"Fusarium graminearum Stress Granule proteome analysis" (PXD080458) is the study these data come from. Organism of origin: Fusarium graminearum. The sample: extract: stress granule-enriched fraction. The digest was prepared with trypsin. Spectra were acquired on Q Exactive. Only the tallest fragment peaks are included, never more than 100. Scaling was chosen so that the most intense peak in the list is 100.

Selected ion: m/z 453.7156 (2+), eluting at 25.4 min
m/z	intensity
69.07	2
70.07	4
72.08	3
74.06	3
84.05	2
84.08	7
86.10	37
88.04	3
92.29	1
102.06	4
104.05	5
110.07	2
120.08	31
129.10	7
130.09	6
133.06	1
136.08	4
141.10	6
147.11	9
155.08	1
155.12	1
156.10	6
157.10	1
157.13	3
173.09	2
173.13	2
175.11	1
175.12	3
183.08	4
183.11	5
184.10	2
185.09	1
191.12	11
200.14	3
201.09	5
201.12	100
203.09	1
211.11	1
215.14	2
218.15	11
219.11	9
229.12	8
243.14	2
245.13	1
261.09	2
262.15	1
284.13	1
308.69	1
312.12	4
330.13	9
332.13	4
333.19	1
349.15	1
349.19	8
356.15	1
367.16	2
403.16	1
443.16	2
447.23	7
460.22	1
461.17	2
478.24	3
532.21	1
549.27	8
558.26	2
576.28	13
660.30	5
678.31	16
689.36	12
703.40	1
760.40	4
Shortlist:
- DIEAEMAK, probability 99%
Modifications: none
Calculated monoisotopic mass: 905.4164 Da
Mass error: +0.2 ppm
Share of listed intensity explained: 64%
Source protein: Ribosome-interacting GTPase 1 (FUG_LOCUS122124, A0A4E9D638)
Taxon: Gibberella zeae
Neutral mass: 905.417 Da
Assigned peaks:
84.05,immonium E-H2O
84.08,immonium K-NH3
86.10,immonium L/I
88.04,a1
102.06,immonium E
104.05,immonium M
129.10,y1-H2O
130.09,y1-NH3
147.11,y1
173.09,internal EA-CO
183.08,internal EA-H2O
200.14,y2-H2O
201.09,internal EA
201.12,a2
203.09,internal MA
211.11,b2-H2O
215.14,internal IE-CO
218.15,y2
229.12,b2
243.14,internal IE
261.09,internal EM
312.12,internal EAE-H2O
330.13,internal EAE
332.13,internal AEM
349.19,y3
403.16,internal AEMA
460.22,y4-H2O
461.17,internal EAEM
478.24,y4
549.27,y5
660.30,y6-H2O
678.31,y6
Further peaks fit a co-eluting peptide: FAIENASR (2+), giving y1 175.12, b2 219.11, y2 262.15, y3 333.19, y4 447.23, y5 576.28, y6 689.36, y7 760.40